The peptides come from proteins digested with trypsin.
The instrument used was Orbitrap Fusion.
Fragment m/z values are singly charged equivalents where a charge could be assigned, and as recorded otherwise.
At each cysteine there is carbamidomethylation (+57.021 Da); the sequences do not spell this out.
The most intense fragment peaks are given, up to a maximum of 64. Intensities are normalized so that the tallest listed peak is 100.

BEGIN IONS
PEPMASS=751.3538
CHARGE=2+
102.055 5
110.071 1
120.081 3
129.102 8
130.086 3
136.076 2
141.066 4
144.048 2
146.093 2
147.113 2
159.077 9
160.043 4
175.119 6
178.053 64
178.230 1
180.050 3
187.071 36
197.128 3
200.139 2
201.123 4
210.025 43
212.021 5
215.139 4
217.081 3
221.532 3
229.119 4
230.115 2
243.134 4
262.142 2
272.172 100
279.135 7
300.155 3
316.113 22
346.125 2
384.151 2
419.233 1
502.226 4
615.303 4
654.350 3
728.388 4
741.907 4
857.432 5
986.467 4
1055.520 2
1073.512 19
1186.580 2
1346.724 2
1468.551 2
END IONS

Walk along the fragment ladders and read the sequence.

Given a precursor m/z of 751.3538 and a charge of 2+, the neutral mass equals 1500.693 Da.

From a start of water plus a proton (19.018), the y ions read from the C-terminal end:
y1 175.119: +156.101 = R
y2 272.172: +97.053 = P
y4 502.226: +230.054 = possibly D + D
y5 615.303: +113.077 = L/I
y6 728.388: +113.085 = L/I
y7 857.432: +129.044 = E
y8 986.467: +129.035 = E
y9 1073.512: +87.045 = S
y10 1186.580: +113.068 = L/I
From the last y ion to the intact peptide (MH+): 315.12 = maybe E + W; order not shown

b-ion ladder, read starting at the N-terminus, from a single proton (1.007):
b? 187.071: +186.064 = maybe W, or A + D, or E + G; order not shown
b? 316.113: +129.042 = E

Combined: [186.064 Da]ELSEELL[230.054 Da]PR. These steps give only the mass of each gap. Read L as L or I.

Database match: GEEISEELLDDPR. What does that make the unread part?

186.064 Da is GE, whose residues add up to 186.064.
230.054 Da is DD, whose residues add up to 230.054.
The peptide's calculated mass is 1500.694 Da.

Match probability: 99%
Peaks accounted for: 102.055 [Imm-E], 159.077 [a2], 175.119 [y1], 187.071 [b2], 201.123 [int(IS)], 215.139 [int(EI-CO)], 217.081 [int(SE)], 229.119 [int(LD)], 243.134 [int(EI)], 272.172 [y2], 316.113 [b3], 346.125 [int(SEE)], 502.226 [y4], 615.303 [y5], 728.388 [y6], 857.432 [y7], 986.467 [y8], 1055.520 [y9-H2O], 1073.512 [y9], 1186.580 [y10]